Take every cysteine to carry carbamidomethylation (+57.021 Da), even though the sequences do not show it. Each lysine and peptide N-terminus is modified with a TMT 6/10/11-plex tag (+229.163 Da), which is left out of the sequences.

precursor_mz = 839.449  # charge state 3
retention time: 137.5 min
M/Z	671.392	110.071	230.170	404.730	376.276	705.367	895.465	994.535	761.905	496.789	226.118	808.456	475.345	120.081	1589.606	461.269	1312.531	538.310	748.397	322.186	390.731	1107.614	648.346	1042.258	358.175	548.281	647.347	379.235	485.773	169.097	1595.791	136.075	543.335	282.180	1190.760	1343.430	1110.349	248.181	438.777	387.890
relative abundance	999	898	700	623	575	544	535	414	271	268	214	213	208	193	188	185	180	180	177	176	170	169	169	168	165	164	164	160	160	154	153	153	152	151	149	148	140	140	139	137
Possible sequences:
  AELQHIATSDNLVFTVPEFR, near certain, 99%
Chemical formula: C111[13C]4H179N28[15N]O34; Calculated mass: 2515.3274 Da; Bonds covered: 14 of 19; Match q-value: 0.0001; Protein's organism: Felis catus; Precursor neutral mass: 2515.325 Da; Stretches of unproven order: A1-L3, T8-D10, F19-R20
Annotation: 110.07 [imm. H] | 120.08 [imm. F] | 226.12 [y3++] | 230.17 [whole tag] | 322.19 [y2] | 404.73 [b5++] | 461.27 [b6++] | 496.79 [b7++] | 538.31 [b8-H2O++] | 543.34 [b3] | 548.28 [y4] | 647.35 [y5] | 648.35 [b10++] | 671.39 [b4] | 705.37 [b11++] | 748.40 [y6] | 761.91 [b12++] | 808.46 [b5] | 895.47 [y7] | 994.54 [y8] | 1107.61 [y9] | 1595.79 [y14]

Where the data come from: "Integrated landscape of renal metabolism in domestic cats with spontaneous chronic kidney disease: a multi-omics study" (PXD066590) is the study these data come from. Sample source (organism): Felis catus. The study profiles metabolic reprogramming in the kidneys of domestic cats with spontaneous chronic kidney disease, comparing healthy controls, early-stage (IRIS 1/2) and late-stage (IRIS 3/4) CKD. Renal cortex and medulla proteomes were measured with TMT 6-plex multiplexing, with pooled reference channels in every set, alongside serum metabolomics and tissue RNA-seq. Sample conditions: material: kidney medulla. Digestion was done with trypsin. What were the spectra measured on? Orbitrap Fusion Lumos.